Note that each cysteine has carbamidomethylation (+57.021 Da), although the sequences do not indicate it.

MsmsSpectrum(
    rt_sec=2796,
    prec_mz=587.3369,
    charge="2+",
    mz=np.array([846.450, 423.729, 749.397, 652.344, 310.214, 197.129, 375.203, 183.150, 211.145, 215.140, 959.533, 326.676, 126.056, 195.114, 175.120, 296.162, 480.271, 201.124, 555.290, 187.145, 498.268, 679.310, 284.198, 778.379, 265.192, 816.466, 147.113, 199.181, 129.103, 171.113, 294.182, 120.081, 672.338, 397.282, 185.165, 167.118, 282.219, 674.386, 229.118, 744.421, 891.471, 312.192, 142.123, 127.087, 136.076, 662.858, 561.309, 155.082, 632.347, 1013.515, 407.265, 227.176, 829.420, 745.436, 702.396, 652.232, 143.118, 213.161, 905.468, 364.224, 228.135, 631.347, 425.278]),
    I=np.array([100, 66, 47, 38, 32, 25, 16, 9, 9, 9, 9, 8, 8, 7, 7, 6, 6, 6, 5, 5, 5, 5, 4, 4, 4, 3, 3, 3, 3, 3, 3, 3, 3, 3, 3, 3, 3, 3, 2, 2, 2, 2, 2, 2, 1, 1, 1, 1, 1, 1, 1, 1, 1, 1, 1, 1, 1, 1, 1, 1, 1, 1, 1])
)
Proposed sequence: LTLPPPGPPER
Conf.: 99%
Chemical formula: C54H88N14O15 | Precursor mass error: +3.3 ppm | Intensity explained: 82% | Bonds covered: 7 of 10 | Protein match: FK506-binding protein-like (FKBPL, Q9UIM3) | Precursor neutral mass: 1172.659 Da
Explained peaks:
| m/z | ion |
|---|---|
| 175.120 | y1 |
| 498.268 | y4 |
| 555.290 | y5 |
| 652.344 | y6 |
| 326.676 | y6++ |
| 749.397 | y7 |
| 375.203 | y7++ |
| 846.450 | y8 |
| 423.729 | y8++ |
| 959.533 | y9 |
| 480.271 | y9++ |
| 215.140 | b2 |
| 425.278 | b4 |
| 829.420 | y8-NH3 |
| 197.129 | b2-H2O |
| 310.214 | b3-H2O |
| 407.265 | b4-H2O |
| 187.145 | a2 |
| 397.282 | a4 |
| 127.087 | internal PG-CO |
| 155.082 | internal PG |
| 167.118 | internal PP-CO |
| 183.150 | internal LP-CO |
| 195.114 | internal PP |
| 211.145 | internal LP |
| 294.182 | internal TLP-H2O |
| 312.192 | internal TLP |

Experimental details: The analysed material came from Homo sapiens. These are HCD spectra.